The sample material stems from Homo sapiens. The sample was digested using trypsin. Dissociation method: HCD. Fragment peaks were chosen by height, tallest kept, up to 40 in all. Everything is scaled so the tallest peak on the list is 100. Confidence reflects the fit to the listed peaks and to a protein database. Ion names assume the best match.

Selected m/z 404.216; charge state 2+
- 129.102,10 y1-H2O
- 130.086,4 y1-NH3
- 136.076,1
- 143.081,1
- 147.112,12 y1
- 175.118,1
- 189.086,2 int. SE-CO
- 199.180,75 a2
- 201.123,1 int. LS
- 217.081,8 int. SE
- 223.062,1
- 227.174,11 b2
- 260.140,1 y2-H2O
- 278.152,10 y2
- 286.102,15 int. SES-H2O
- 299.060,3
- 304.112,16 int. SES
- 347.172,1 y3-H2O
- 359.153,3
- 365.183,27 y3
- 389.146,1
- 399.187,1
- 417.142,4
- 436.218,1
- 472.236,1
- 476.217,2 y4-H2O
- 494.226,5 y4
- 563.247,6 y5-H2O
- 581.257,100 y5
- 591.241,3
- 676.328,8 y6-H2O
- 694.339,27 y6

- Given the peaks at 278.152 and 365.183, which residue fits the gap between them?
  The spacing of 87.031 matches serine (S), whose residue mass is 87.032.

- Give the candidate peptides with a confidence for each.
  LLSESMK
Confidence: very high, 98%